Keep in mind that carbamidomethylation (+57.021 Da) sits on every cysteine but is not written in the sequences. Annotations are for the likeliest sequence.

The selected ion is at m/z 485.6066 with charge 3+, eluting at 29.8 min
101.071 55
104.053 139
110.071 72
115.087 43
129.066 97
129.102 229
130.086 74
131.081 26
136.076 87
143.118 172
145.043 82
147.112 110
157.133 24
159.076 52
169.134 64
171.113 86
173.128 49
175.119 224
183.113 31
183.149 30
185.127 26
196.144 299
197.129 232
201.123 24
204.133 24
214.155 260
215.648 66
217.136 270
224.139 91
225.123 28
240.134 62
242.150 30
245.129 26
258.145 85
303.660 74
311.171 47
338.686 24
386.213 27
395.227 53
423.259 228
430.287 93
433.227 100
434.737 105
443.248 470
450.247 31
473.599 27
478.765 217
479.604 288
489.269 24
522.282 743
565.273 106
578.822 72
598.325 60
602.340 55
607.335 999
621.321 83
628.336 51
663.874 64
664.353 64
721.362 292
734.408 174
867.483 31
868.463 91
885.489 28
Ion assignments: 101.07 (a1), 131.08 (internal SA-CO), 143.12 (internal IG-CO), 159.08 (internal SA), 171.11 (internal IG), 173.13 (internal LS-CO), 175.12 (y1), 183.11 (internal LS-H2O), 201.12 (internal LS), 214.16 (a2), 215.65 (y3^2+), 224.14 (b2-H2O), 225.12 (b2-NH3), 240.13 (internal APA), 242.15 (b2), 258.15 (internal GLS), 386.21 (y7-NH3^2+), 395.23 (b4-NH3), 430.29 (y3), 434.74 (y8-NH3^2+), 443.25 (y8^2+), 478.77 (y9^2+), 479.60 (parent-H2O^3+), 522.28 (y10^2+), 578.82 (y11^2+), 598.33 (y12-H2O^2+), 607.34 (y12^2+), 663.87 (y13^2+), 867.48 (y8-H2O), 868.46 (y8-NH3), 885.49 (y8)
Candidates, best first:
1. QIGLSAPATADRVR, very strong
Molecular formula: C61H107N21O20; Monoisotopic mass: 1453.8001 Da; Intensity explained: 59%; Backbone bonds with an ion: 8 of 13; Precursor neutral mass: 1453.798 Da; Residues the ladder does not order: P7-D11, R12-V13

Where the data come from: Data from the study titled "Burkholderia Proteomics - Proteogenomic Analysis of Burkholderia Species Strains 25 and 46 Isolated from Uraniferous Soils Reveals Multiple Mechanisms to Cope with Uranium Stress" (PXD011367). The sample material stems from Burkholderia sp. H5.7(2011). The sample: strain: SRS-46; genome: SAMN08567954; material: cells; treatment: uranyl nitrate; dose: 1000 µM uranium; time: 1 day; medium: 4 M medium with 0.04% yeast extract. Protein digestion was performed with trypsin. Source instrument: Q Exactive.